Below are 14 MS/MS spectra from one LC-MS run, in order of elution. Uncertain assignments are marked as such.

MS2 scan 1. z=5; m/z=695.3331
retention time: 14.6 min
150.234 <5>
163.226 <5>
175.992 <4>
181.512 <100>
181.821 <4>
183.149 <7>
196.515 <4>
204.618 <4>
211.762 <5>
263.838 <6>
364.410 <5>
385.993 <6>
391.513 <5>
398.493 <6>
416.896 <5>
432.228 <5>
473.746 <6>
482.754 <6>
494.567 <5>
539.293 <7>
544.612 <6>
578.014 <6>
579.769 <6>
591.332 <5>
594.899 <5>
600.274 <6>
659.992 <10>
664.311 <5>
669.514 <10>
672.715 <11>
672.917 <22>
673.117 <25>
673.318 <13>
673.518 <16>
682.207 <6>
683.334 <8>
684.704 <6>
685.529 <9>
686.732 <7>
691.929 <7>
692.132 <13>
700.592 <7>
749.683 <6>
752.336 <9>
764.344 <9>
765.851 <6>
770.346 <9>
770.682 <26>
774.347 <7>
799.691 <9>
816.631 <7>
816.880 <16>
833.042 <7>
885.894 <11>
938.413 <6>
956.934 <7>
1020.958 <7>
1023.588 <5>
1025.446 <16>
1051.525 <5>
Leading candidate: LPAAGRPGGGAATSPGGGGAAASHPMGHVSWGNATSM[Oxidation]R
Chance of being right: 60%
Fragment matches: 673.117 [y37^5 2nd isotope], 672.917 [y37^5 isotope], 1025.446 [y9+], 673.318 [y37^5 3rd isotope], 692.132 [precursor-NH3^5 isotope], 885.894 [y16++], 672.715 [y37^5], 752.336 [y7+], 770.346 [y24+++], 183.149 [a2+], 539.293 [b13++], 691.929 [precursor-NH3^5], 1020.958 [y20++], 833.042 [y26+++], 956.934 [y18++], 938.413 [y8+]

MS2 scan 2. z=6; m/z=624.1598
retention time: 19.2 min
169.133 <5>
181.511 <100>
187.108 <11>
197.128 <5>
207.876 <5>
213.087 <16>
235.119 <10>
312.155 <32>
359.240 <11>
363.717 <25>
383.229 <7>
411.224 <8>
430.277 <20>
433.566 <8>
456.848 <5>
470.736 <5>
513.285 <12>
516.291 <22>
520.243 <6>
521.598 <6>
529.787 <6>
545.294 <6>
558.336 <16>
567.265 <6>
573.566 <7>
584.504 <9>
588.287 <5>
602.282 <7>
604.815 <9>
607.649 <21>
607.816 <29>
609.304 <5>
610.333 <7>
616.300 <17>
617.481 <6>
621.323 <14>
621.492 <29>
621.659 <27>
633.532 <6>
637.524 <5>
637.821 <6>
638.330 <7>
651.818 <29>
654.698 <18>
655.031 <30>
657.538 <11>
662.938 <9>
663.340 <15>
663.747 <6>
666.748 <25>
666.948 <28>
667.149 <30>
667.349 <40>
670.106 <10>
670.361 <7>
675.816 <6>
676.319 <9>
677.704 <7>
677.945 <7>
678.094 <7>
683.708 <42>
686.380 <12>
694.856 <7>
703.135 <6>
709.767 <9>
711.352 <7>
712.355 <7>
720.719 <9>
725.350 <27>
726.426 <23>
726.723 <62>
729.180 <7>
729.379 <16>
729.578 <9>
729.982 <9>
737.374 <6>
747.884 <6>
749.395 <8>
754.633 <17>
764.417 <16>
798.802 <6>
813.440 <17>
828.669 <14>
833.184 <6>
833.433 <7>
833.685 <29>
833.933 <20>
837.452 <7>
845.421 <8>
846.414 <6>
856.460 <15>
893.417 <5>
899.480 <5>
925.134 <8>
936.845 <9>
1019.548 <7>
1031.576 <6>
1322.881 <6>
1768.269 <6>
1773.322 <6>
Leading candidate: VPDVPAGHC[Carbamidomethyl]LQGAFLESGGARLPLHEPHAPAQAALR
Chance of being right: 90%
Fragment matches: 726.723 [y21+++], 683.708 [y20+++], 312.155 [b3+], 655.031 [y19+++ isotope], 651.818 [b13++], 607.816 [y35^6 isotope], 621.492 [precursor-NH3^6 isotope], 621.659 [precursor-NH3^6 2nd isotope], 725.350 [b14++], 363.717 [y7++], 726.426 [y7+], 516.291 [y10++], 607.649 [y35^6], 430.277 [y4+], 654.698 [y19+++], 616.300 [b12++], 813.440 [y23+++], 764.417 [y22+++], 558.336 [y5+], 621.323 [precursor-NH3^6], 359.240 [y3+], 411.224 [b4+], 383.229 [a4+], 1031.576 [y10+], 846.414 [b16++], 169.133 [a2+], 197.128 [b2+]

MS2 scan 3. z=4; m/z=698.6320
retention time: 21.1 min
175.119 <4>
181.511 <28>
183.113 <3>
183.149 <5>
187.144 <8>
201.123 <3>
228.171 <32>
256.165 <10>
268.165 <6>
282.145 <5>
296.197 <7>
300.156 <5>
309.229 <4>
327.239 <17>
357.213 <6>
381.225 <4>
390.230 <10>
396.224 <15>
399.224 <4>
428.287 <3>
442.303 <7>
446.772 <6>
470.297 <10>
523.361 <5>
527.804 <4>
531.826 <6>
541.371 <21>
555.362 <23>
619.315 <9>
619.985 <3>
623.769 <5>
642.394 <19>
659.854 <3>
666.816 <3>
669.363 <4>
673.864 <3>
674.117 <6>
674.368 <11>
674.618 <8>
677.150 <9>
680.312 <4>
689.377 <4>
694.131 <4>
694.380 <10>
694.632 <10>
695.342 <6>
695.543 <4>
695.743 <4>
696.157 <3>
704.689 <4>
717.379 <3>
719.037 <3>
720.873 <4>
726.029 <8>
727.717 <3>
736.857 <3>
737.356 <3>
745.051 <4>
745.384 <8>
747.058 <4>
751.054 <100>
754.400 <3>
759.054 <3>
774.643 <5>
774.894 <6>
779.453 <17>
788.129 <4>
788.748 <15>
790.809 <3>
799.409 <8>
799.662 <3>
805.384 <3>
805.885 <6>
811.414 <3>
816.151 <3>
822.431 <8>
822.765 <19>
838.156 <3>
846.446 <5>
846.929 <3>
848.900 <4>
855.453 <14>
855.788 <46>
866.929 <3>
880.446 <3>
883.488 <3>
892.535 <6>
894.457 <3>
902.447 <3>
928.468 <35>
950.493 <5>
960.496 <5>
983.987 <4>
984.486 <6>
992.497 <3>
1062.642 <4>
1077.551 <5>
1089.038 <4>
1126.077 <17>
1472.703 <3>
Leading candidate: VKVTLPGIQPHDEAEDGILHSPAVLR
Chance of being right: 99%
Fragment matches: 751.054 [y21+++], 928.468 [y17++], 228.171 [b2+], 555.362 [y5+], 541.371 [b5+], 642.394 [y6+], 822.765 [y23+++ isotope], 779.453 [y7+], 1126.077 [y21++], 327.239 [b3+], 788.748 [y22+++], 396.224 [int. PGIQ], 855.453 [y24+++], 674.368 [y25++++ 2nd isotope], 694.380 [precursor-NH3++++], 390.230 [y7++], 694.632 [precursor-NH3++++ isotope], 619.315 [y17+++], 822.431 [y23+++], 745.384 [y14-NH3++], 799.409 [b15-NH3++], 674.618 [y25++++ 3rd isotope], 442.303 [int. KVTL], 674.117 [y25++++ isotope], 892.535 [y8+], 984.486 [y18-NH3++ isotope], 268.165 [int. LPG], 446.772 [y8++], 531.826 [y10++], 1077.551 [y20++], 950.493 [b18++], 523.361 [b5-H2O+], 399.224 [int. DGIL], 309.229 [b3-H2O+], 983.987 [y18-NH3++], 381.225 [y7-H2O++], 175.119 [y1+], 694.131 [precursor-H2O++++], 1062.642 [y10+], 689.377 [y13++], 201.123 [int. VT], 992.497 [y18++], 428.287 [b4+], 811.414 [y15++], 673.864 [y25++++], 717.379 [b20+++], 183.113 [int. VT-H2O]

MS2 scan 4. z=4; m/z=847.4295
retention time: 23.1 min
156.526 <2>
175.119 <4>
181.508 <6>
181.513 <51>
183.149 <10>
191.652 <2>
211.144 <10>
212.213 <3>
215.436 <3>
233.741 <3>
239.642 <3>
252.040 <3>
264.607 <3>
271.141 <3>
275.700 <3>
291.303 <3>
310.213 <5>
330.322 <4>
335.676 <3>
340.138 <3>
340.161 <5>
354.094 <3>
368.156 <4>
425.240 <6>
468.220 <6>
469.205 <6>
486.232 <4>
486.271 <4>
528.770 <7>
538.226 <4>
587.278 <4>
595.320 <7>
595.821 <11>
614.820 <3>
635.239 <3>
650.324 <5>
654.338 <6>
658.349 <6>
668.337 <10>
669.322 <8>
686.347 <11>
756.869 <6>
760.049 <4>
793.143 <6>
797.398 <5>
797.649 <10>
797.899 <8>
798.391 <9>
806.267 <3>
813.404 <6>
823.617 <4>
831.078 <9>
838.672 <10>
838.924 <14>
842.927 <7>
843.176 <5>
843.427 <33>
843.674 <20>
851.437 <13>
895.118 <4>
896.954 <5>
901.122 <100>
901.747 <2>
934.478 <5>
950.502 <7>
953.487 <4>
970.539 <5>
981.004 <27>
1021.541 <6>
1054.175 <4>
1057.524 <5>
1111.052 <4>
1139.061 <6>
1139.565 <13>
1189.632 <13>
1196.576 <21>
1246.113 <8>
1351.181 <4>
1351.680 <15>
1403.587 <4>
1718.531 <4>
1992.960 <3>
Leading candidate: LSTGGNGVPLVDGC[Carbamidomethyl]VPAHELSHPAAVGSYLQQR
Chance of being right: 90%
Fragment matches: 901.122 [y25+++], 981.004 [y18++], 1196.576 [y22++], 1189.632 [y11+], 851.437 [y7+], 1139.565 [y21++ isotope], 686.347 [b8+], 668.337 [b8-H2O+], 797.649 [y31++++ isotope], 211.144 [int. PL], 183.149 [int. PL-CO], 831.078 [y23+++], 669.322 [b8-NH3+], 1246.113 [y23++], 797.899 [y31++++ 2nd isotope], 950.502 [y8+], 595.320 [y11++], 842.927 [precursor-H2O++++], 1021.541 [y9+], 425.240 [int. PLVD], 654.338 [y18+++], 1139.061 [y21++], 658.349 [a8+], 843.176 [precursor-NH3++++], 896.954 [y16++], 797.398 [y31++++], 310.213 [int. VPL], 1351.181 [y25++], 175.119 [y1+], 587.278 [b7+], 271.141 [int. NGV]

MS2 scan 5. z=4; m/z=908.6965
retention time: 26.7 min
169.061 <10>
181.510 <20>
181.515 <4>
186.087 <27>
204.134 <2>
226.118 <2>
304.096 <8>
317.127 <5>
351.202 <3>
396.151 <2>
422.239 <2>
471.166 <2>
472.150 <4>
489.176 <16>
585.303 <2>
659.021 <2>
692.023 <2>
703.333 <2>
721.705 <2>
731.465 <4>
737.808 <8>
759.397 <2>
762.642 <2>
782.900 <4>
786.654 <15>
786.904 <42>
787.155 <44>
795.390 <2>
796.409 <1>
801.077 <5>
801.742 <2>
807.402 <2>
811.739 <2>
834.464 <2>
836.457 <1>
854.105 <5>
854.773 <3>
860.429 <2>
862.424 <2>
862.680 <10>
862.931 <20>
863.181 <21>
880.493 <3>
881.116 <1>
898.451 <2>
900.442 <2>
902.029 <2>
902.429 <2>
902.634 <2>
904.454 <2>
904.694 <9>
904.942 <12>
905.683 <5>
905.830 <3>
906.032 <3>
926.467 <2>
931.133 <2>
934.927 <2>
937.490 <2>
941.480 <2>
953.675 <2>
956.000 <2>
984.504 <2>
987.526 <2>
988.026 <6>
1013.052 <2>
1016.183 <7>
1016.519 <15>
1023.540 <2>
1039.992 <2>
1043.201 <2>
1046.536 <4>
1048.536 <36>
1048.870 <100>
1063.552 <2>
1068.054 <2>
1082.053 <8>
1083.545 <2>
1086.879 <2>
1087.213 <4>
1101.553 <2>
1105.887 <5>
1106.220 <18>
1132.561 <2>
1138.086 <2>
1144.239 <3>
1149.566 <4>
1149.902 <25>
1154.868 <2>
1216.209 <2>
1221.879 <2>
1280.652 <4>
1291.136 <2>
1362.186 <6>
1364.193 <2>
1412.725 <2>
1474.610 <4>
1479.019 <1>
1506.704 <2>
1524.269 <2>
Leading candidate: GQMGDPPQVYGVEWNPHAGRHPNVQPAFLTFGK
Chance of being right: 90%
Fragment matches: 1048.870 [y28+++ isotope], 1048.536 [y28+++], 186.087 [b2+], 1106.220 [y30+++ isotope], 489.176 [b5+], 1016.519 [y27+++ isotope], 169.061 [b2-NH3+], 1016.183 [y27+++], 317.127 [b3+], 1105.887 [y30+++], 1149.566 [y31+++], 472.150 [b5-NH3+], 1087.213 [y29+++ isotope], 351.202 [y3+], 880.493 [y8+], 862.424 [y31++++], 471.166 [b5-H2O+], 204.134 [y2+], 987.526 [y18++], 801.742 [y21+++], 1086.879 [y29+++]

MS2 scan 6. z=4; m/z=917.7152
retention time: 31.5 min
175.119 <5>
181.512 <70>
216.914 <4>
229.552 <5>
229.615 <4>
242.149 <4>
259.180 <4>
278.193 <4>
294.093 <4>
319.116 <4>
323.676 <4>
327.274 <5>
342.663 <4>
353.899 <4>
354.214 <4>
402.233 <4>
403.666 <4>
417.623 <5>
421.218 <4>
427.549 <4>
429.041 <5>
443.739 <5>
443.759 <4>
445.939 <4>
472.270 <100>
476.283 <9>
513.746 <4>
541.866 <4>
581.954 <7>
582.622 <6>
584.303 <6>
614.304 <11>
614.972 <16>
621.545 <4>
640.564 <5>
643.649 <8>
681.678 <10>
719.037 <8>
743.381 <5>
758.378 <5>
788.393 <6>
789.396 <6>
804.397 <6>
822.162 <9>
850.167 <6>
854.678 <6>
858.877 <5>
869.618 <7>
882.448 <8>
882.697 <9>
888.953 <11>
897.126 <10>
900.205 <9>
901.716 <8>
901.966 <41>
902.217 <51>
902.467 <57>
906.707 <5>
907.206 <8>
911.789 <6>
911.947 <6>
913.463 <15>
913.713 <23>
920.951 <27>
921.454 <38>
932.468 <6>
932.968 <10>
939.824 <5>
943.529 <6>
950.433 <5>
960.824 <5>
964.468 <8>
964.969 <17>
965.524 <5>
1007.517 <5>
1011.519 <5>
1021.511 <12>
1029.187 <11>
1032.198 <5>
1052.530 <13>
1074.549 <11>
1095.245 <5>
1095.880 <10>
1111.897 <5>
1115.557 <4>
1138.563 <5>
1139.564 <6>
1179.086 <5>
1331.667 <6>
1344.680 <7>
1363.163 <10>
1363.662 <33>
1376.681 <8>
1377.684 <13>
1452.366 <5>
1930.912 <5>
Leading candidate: AALQEAGFKPGELSDLLSPHGM[Oxidation]GLSSDVRPDTISR
Chance of being right: 90%
Fragment matches: 472.270 [y8++], 921.454 [y17++ isotope], 920.951 [y17++], 913.713 [precursor-NH3++++ isotope], 964.969 [y18++ isotope], 913.463 [precursor-NH3++++], 1052.530 [y30+++], 614.304 [y17+++], 888.953 [y17-CH4SO++], 1363.163 [b27++], 932.968 [y18-CH4SO++ isotope], 476.283 [y4+], 964.468 [y18++], 901.716 [precursor-CH4SO++++], 1376.681 [y26++], 1344.680 [y26-CH4SO++], 581.954 [y16+++], 911.947 [y17-H2O++], 932.468 [y18-CH4SO++], 943.529 [y8+], 788.393 [b8+], 584.303 [b6+], 960.824 [y27+++], 175.119 [y1+]

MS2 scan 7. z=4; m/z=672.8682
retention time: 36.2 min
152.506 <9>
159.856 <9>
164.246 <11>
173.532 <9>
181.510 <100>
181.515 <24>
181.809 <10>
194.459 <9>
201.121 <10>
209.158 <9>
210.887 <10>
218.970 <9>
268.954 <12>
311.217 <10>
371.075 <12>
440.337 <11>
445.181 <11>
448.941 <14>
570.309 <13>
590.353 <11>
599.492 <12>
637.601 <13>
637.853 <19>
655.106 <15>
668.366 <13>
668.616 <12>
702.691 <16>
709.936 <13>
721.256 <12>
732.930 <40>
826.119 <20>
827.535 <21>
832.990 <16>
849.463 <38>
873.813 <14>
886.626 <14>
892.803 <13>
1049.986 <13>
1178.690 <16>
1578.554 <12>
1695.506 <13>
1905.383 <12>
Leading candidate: AAAGSMHGIIDTVSAKHDVGALVNLLK
Chance of being right: 60%
Fragment matches: 732.930 [y14++], 849.463 [y25+++], 827.535 [y8+], 1178.690 [y11+], 832.990 [y16++], 655.106 [y26++++], 668.366 [precursor-H2O++++], 668.616 [precursor-NH3++++]

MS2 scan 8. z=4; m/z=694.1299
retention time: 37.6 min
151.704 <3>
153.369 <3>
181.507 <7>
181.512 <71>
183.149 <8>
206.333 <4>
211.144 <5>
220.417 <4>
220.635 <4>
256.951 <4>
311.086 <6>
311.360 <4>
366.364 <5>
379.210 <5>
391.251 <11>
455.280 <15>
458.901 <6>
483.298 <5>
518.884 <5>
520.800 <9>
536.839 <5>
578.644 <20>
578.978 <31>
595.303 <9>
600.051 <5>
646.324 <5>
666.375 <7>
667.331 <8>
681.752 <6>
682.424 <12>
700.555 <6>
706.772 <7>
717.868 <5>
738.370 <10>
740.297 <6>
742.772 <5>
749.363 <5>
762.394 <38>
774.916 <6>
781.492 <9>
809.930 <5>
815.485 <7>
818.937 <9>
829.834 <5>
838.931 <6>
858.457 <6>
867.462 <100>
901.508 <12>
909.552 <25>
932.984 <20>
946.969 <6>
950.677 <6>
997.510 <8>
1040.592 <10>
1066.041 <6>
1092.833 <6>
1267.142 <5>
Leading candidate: LKLNAAAVQMPIGLEDAHSGVVDLVGR
Chance of being right: 90%
Fragment matches: 867.462 [y17++], 762.394 [y15++], 578.978 [y17+++ isotope], 909.552 [b9+], 932.984 [y18++], 578.644 [y17+++], 455.280 [b9++], 901.508 [y9+], 682.424 [b7+], 391.251 [b8++], 1040.592 [b10+], 520.800 [b10++], 781.492 [b8+], 818.937 [y16++], 183.149 [int. PI-CO], 858.457 [y17-H2O++], 809.930 [y16-H2O++], 211.144 [int. PI]

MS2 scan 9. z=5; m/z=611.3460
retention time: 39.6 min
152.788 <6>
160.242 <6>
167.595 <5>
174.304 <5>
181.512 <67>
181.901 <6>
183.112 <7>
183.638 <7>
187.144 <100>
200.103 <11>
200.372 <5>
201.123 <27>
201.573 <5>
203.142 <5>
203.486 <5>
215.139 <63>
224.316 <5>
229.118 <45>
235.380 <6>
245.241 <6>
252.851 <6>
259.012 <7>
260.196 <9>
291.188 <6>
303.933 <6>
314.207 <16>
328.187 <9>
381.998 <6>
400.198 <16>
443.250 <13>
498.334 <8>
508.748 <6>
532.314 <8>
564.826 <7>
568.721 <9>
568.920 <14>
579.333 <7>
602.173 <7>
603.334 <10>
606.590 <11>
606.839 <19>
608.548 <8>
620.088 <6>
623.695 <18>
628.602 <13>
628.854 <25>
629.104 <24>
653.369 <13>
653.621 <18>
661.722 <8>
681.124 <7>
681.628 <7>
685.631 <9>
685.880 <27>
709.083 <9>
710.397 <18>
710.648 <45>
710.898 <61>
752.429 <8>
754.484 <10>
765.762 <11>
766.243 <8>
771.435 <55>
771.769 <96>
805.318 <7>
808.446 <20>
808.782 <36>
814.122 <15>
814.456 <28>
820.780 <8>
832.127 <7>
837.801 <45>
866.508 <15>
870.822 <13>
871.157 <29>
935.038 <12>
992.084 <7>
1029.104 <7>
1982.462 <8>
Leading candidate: TLVEVAQGMAALHASGLVHGDLKPANVLLK
Chance of being right: 90%
Fragment matches: 187.144 [y3++], 771.769 [y23+++ isotope], 215.139 [b2+], 771.435 [y23+++], 837.801 [y25+++], 871.157 [y26+++ isotope], 814.456 [y24+++ isotope], 623.695 [y18+++], 314.207 [b3+], 814.122 [y24+++], 866.508 [y17++], 870.822 [y26+++], 443.250 [b4+], 935.038 [y18++], 754.484 [y7+], 328.187 [int. VEV], 260.196 [y2+], 752.429 [y22+++], 498.334 [y9++]

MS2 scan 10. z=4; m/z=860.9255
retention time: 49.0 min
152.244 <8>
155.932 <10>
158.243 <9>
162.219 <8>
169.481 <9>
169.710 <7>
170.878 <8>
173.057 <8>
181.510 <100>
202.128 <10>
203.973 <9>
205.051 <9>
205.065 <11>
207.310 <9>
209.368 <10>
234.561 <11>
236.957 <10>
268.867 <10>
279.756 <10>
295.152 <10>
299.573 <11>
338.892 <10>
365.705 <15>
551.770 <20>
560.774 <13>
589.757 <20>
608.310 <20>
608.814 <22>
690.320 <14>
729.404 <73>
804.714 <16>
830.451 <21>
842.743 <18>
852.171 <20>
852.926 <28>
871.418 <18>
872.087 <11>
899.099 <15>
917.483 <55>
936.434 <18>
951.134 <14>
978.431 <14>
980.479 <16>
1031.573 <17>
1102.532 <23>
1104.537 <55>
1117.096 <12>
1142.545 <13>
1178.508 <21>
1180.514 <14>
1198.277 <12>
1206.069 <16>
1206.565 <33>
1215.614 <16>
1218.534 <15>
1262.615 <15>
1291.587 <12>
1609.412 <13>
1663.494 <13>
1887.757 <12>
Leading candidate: GSAHATFSFLTLPPDRGPDDAGAELSTPWLTGR
Chance of being right: 60%
Fragment matches: 729.404 [y6+], 1104.537 [y21++], 917.483 [y8+], 1206.565 [b24++ isotope], 1102.532 [b11-H2O+], 608.814 [b12-H2O++ isotope], 830.451 [y7+], 608.310 [b12-H2O++], 551.770 [b11-H2O++], 1206.069 [b24++], 1215.614 [b12-H2O+], 1262.615 [b25++], 560.774 [b11++]

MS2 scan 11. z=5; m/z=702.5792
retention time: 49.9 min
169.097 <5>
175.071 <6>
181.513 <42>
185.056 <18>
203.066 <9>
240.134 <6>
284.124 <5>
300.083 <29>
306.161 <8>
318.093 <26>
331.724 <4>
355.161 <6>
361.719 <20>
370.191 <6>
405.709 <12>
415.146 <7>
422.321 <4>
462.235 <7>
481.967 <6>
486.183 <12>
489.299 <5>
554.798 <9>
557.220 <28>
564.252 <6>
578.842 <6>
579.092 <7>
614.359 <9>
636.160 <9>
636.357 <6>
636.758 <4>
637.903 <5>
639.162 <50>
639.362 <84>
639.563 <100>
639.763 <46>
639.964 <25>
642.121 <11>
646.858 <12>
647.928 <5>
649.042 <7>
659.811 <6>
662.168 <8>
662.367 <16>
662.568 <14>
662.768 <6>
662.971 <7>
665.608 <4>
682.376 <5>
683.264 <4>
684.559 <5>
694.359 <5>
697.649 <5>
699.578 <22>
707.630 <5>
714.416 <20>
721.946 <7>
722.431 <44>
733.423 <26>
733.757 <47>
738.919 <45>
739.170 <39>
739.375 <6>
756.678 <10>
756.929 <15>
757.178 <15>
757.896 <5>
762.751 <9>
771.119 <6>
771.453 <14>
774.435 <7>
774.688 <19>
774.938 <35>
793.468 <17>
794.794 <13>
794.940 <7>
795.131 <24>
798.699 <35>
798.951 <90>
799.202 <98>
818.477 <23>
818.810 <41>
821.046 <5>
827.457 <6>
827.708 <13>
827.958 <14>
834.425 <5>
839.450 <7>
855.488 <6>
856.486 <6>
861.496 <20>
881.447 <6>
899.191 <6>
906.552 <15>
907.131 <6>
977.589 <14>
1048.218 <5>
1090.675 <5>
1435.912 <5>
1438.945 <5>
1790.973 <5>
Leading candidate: DSDPAAGSNLQAALGPVHLDHPALALALAPHLSLR
Chance of being right: 99%
Fragment matches: 639.563 [y32^5 2nd isotope], 639.362 [y32^5 isotope], 639.162 [y32^5], 733.757 [y21+++ isotope], 639.763 [y32^5 3rd isotope], 722.431 [y6+], 818.810 [y24+++ isotope], 300.083 [b3-H2O+], 557.220 [b6+], 318.093 [b3+], 733.423 [y21+++], 795.131 [y23+++ isotope], 818.477 [y24+++], 714.416 [y20+++], 361.719 [y6++], 185.056 [b2-H2O+], 793.468 [y7+], 662.367 [y33^5 isotope], 906.552 [y8+], 771.453 [y22+++ isotope], 977.589 [y9+], 662.568 [y33^5 2nd isotope], 794.794 [y23+++], 486.183 [b5+], 203.066 [b2+], 662.168 [y33^5], 415.146 [b4+], 649.042 [y18+++], 721.946 [y14++], 175.071 [a2+], 771.119 [y22+++], 662.768 [y33^5 3rd isotope], 355.161 [int. DPAA], 240.134 [int. PAA], 1090.675 [y10+], 637.903 [y12++], 489.299 [y9++], 284.124 [int. DPA], 683.264 [b8-H2O+]

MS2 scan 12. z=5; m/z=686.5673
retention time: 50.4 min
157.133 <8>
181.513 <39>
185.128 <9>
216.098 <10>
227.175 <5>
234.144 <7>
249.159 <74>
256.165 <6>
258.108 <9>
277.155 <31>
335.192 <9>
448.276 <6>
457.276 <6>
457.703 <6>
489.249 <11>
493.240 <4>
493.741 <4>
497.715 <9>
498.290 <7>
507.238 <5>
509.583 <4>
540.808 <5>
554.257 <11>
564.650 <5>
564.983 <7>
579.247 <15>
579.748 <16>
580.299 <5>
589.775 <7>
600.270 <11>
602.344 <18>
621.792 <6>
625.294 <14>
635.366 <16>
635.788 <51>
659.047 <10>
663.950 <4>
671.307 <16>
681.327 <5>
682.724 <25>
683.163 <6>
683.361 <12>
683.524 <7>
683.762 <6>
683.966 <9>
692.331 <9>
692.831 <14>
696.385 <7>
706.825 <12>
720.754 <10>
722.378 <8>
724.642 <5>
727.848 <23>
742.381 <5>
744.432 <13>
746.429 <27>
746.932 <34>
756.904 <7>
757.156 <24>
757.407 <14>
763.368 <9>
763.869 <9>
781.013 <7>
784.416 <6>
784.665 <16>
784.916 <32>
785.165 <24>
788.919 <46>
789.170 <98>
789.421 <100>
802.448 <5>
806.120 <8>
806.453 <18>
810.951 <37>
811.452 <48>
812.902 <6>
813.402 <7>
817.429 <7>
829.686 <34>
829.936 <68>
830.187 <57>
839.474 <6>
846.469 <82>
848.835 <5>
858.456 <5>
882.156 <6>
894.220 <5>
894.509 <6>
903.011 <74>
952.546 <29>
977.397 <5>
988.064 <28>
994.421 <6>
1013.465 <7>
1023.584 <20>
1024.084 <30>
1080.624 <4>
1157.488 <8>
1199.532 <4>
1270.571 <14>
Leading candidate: IYQNEHEVGEALAAVLAEGVVKREEVFITSK
Chance of being right: 99%
Fragment matches: 846.469 [y15++], 249.159 [a2+], 903.011 [y16++], 635.788 [b11++], 811.452 [y14++ isotope], 810.951 [y14++], 746.932 [y13++ isotope], 277.155 [b2+], 1024.084 [y19++ isotope], 952.546 [y17++], 988.064 [y18++], 746.429 [y13++], 682.724 [y19+++], 727.848 [b13++], 1023.584 [y19++], 806.453 [y23+++ isotope], 602.344 [y16+++], 635.366 [y17+++], 692.831 [b12++ isotope], 1270.571 [b11+], 683.361 [precursor-NH3^5 isotope], 600.270 [b10++], 659.047 [y18+++], 335.192 [y3+], 763.869 [b14++ isotope], 692.331 [b12++], 763.368 [b14++], 258.108 [int. GEA], 806.120 [y23+++], 813.402 [b15++ isotope], 564.983 [y15+++ isotope], 1013.465 [b8+], 234.144 [y2+], 812.902 [b15++], 256.165 [int. ALA], 457.703 [b7++], 448.276 [y4+], 683.163 [precursor-NH3^5], 882.156 [y25+++], 507.238 [b8++], 564.650 [y15+++], 663.950 [y30^5], 1199.532 [b10+]

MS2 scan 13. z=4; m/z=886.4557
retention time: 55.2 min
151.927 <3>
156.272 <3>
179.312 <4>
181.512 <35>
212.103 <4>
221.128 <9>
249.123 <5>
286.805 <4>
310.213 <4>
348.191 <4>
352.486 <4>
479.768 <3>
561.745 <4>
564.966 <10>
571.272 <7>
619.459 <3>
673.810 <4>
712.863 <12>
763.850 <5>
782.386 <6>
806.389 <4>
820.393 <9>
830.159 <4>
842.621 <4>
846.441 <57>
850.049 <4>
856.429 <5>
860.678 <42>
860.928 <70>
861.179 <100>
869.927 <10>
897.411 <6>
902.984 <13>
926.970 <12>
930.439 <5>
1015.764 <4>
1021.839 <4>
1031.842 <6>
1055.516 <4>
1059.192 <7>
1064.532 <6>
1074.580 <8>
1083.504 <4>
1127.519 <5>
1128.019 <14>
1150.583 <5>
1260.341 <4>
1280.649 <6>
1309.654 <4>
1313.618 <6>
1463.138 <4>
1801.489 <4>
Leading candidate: LGTVAAALEHMWTEEVLPGLPPHALHEPNAWR
Chance of being right: 60%
Fragment matches: 860.928 [b16-H2O++], 846.441 [y15++], 902.984 [y16++], 712.863 [y12++], 869.927 [b16++], 820.393 [b15++], 1280.649 [b12+], 1309.654 [y11-H2O+], 310.213 [int. VLP]

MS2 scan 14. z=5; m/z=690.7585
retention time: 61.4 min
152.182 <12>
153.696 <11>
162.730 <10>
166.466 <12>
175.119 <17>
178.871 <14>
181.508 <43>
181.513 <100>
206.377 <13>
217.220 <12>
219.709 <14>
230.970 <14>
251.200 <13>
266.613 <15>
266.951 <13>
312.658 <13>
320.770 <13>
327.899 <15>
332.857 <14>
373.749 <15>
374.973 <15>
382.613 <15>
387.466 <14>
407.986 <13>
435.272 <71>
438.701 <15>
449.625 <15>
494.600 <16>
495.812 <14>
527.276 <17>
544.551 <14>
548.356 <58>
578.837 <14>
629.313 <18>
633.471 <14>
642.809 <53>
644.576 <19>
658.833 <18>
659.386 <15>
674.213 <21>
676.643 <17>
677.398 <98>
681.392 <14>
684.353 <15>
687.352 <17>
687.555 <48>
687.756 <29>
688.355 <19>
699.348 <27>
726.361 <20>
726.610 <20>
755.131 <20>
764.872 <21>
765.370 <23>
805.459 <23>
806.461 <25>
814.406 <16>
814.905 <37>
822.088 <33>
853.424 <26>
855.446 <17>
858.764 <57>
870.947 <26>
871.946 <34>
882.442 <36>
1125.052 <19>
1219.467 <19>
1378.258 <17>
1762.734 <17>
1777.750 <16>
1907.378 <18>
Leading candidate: [Gln->pyro-Glu]-QHEDRNLLSAHIMVLLEKDYGQAQELFLR
Chance of being right: 90%
Fragment matches: 677.398 [y5+], 435.272 [y3+], 548.356 [y4+], 858.764 [b22+++], 642.809 [b11++], 687.555 [precursor-NH3^5 isotope], 882.442 [b23+++], 687.756 [precursor-NH3^5 2nd isotope], 699.348 [b12++], 870.947 [b15++], 805.459 [y6+], 765.370 [b13++ isotope], 764.872 [b13++], 687.352 [precursor-NH3^5], 855.446 [y14++], 175.119 [y1+], 814.406 [b14++], 438.701 [b7++], 659.386 [y5-H2O+]

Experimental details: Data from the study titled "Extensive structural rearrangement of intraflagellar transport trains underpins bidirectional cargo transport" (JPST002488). The sample under study is from Chlamydomonas reinhardtii. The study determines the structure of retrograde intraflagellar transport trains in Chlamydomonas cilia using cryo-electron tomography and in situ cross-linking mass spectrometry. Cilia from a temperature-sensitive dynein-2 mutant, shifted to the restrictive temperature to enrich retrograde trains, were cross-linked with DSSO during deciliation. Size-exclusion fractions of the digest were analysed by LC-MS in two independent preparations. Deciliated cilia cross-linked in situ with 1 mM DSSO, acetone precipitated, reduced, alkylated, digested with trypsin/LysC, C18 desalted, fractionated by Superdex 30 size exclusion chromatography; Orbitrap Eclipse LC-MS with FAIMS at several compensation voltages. The sample: strain: CC-4422 (dhc1b-3, mt+); genotype: dhc1b-3 temperature-sensitive dynein-2 heavy chain mutant; material: cilia; treatment: 34 °C for 10 hours, in situ DSSO cross-linking; medium: Tris-acetate-phosphate (TAP); extract: DSSO cross-linked peptides, size exclusion chromatography fraction; fraction: SEC A4. For digestion, trypsin was used. MS used: Orbitrap Eclipse.